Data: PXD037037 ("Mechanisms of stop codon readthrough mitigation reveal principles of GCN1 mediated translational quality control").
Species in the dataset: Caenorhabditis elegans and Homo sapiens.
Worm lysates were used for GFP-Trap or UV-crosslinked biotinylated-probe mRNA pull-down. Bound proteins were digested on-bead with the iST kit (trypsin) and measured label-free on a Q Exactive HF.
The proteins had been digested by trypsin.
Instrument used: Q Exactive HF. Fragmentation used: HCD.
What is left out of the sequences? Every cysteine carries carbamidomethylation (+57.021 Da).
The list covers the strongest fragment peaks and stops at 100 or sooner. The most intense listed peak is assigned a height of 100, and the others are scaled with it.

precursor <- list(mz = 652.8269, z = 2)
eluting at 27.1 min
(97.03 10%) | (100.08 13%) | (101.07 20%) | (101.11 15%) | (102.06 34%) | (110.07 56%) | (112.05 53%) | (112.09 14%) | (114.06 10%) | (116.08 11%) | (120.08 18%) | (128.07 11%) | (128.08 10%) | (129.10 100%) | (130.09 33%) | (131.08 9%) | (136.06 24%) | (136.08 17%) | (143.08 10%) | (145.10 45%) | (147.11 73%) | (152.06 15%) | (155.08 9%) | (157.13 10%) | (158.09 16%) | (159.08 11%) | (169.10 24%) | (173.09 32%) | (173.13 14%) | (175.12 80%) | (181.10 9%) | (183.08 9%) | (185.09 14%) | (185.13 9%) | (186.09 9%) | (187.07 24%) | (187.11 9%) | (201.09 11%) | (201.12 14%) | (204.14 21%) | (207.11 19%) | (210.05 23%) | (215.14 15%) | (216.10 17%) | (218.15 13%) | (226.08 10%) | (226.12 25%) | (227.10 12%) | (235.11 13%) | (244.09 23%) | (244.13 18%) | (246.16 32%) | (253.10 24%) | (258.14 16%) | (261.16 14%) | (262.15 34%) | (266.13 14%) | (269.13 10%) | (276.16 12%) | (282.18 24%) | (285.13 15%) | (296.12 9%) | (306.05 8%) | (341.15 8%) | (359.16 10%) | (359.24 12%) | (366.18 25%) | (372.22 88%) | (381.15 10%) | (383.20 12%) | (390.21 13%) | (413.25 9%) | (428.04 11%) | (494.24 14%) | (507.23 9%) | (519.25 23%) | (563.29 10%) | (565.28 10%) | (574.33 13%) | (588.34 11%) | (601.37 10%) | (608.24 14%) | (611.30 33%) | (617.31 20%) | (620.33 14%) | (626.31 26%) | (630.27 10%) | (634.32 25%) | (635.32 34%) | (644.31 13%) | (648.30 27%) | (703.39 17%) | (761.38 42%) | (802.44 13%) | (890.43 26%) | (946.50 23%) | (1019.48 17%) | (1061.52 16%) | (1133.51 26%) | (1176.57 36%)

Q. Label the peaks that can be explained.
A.
175.12  y1+ +R
246.16  y2+ +A
574.33  y5+ +TIN
703.39  y6+ +E
802.44  y7+ +V
946.50  y9+ +GS
1061.52  y10+ +D
1176.57  y11+ +N[Deamidated]
244.13  b2+ +KN[Deamidated]
359.16  b3+ +D
158.09  y1-NH3+
226.12  b2-H2O+
227.10  b2-NH3+
341.15  b3-H2O+
101.11  a1+
644.31  precursor-NH3++
102.06  imm E
112.09  imm R-NH3

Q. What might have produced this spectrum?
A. KN[Deamidated]DGSVETINAR, 99%

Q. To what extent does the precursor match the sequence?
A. Theoretical m/z 652.8257; mass error +1.9 ppm.

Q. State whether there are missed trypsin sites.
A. 1 in total, after K1.

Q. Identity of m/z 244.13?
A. Ion b2+ is the peak at m/z 244.13: the first 2 residues (KN), charge 1+.